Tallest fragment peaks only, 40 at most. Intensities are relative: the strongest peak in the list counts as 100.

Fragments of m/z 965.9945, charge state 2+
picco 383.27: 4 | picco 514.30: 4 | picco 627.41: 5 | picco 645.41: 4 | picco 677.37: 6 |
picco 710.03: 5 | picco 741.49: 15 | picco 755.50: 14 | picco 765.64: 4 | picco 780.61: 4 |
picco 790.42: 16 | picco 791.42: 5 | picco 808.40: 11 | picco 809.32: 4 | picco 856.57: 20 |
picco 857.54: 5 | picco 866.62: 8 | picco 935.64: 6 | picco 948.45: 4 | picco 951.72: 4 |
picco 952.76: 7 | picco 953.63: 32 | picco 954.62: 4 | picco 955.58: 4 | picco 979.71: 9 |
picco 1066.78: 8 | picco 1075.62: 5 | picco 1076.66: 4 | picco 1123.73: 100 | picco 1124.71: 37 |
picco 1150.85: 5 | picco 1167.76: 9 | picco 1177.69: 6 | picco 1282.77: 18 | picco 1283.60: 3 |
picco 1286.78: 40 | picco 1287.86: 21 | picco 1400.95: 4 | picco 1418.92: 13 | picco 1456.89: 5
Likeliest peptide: LTEMGIYPAVDPLASTSR[Label:13C(6)15N(4)]
Posterior probability: 90%
Lower-ranked matches: nothing close
Molecular formula: C78[13C]6H137N17[15N]4O28S
Theoretical neutral mass: 1929.9745 Da
Share of listed intensity explained: 63%
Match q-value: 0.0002
Measured neutral mass: 1929.974 Da
Stretches of unproven order: L1-M4, G5-I6, P8-A9, P12-L13, A14-R18
Ions assigned:
picco 383.27: 4 <unknown> | picco 514.30: 4 <unknown> | picco 627.41: 5 <unknown> | picco 645.41: 4 <b6> | picco 677.37: 6 <unknown> |
picco 710.03: 5 <unknown> | picco 741.49: 15 <y7> | picco 755.50: 14 <unknown> | picco 765.64: 4 <unknown> | picco 780.61: 4 <a7> |
picco 790.42: 16 <b7-H2O> | picco 791.42: 5 <b7-H2O M+1> | picco 808.40: 11 <b7> | picco 809.32: 4 <b7 M+1> | picco 856.57: 20 <y8> |
picco 857.54: 5 <y8 M+1> | picco 866.62: 8 <unknown> | picco 935.64: 6 <unknown> | picco 948.45: 4 <unknown> | picco 951.72: 4 <unknown> |
picco 952.76: 7 <unknown> | picco 953.63: 32 <unknown> | picco 954.62: 4 <unknown> | picco 955.58: 4 <y9> | picco 979.71: 9 <unknown> |
picco 1066.78: 8 <unknown> | picco 1075.62: 5 <b10> | picco 1076.66: 4 <b10 M+1> | picco 1123.73: 100 <y11> | picco 1124.71: 37 <y11 M+1> |
picco 1150.85: 5 <unknown> | picco 1167.76: 9 <unknown> | picco 1177.69: 6 <unknown> | picco 1282.77: 18 <unknown> | picco 1283.60: 3 <unknown> |
picco 1286.78: 40 <y12> | picco 1287.86: 21 <y12 M+1> | picco 1400.95: 4 <b13> | picco 1418.92: 13 <unknown> | picco 1456.89: 5 <y14>

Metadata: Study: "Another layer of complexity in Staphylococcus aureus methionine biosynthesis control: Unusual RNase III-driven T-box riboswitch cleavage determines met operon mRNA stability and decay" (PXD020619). The sample was prepared from Staphylococcus aureus subsp. aureus str. Newman. Conditions of this sample: strain: Newman; material: cells; medium: chemically defined medium without methionine; treatment: methionine addition after methionine deprivation; dose: 10 mM methionine. Digestion: trypsin. The fragment scans are low resolution (about ±0.5 m/z).